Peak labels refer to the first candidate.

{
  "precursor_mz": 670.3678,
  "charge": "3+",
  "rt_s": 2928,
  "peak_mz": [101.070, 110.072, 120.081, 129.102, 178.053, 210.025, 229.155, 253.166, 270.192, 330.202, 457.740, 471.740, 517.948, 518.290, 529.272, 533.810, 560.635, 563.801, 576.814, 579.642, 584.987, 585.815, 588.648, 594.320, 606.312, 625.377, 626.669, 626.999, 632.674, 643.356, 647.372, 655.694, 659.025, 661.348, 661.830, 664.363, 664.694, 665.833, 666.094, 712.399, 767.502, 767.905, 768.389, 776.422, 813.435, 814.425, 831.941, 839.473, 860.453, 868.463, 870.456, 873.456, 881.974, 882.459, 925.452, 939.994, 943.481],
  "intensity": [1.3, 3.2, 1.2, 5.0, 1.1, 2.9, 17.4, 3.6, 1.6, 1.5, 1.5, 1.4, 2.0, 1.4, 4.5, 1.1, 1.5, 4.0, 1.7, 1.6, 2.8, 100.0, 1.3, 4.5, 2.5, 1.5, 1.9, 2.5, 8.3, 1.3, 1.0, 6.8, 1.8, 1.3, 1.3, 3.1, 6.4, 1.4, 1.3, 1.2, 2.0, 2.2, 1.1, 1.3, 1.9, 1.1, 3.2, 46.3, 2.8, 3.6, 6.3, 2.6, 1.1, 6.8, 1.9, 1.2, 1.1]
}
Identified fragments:
| m/z | ion |
|---|---|
| 229.16 | y(2) |
| 330.20 | y(3) |
| 943.48 | y(8) |
| 585.82 | y(10)²⁺ |
| 813.44 | y(15)²⁺ |
| 870.46 | y(16)²⁺ |
| 632.67 | y(17)³⁺ |
| 270.19 | b(2) |
| 625.38 | b(6) |
| 839.47 | b(8) |
| 533.81 | b(10)²⁺ |
| 647.37 | b(12)²⁺ |
| 776.42 | b(14)²⁺ |
| 576.81 | y(10)-H2O²⁺ |
| 939.99 | y(17)-NH3²⁺ |
| 253.17 | b(2)-NH3 |
| 767.91 | b(14)-NH3²⁺ |
| 831.94 | b(15)-NH3²⁺ |
| 881.97 | b(16)-H2O²⁺ |
| 882.46 | b(16)-NH3²⁺ |
| 664.36 | precursor-H2O³⁺ |
| 664.69 | precursor-NH3³⁺ |
| 101.07 | imm(Q) |
What it could be:
* LRNGALVDARAREEQTPL (confidence 0.99)
Precursor mass error: +0.1 ppm | Share of listed intensity explained: 74% | Cleavages seen: 10 of 17 | Measured neutral mass: 2008.082 Da | Residues whose order the peaks leave open: G4-L6, V7-D8, A9-R10, A11-R12, P17-L18

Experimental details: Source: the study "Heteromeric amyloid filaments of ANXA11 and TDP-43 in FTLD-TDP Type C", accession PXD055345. Origin (species): Homo sapiens. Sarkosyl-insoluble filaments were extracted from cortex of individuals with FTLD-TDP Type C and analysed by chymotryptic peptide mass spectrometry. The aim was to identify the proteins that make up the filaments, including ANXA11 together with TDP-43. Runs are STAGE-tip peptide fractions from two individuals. Sample conditions: material: prefrontal cortex, sarkosyl-insoluble filament extract; clinical group: FTLD-TDP type C; extract: sarkosyl-insoluble, chymotrypsin digest; fraction: 3. Protease: chymotrypsin. Spectra from Q Exactive Plus, fragmentation method HCD.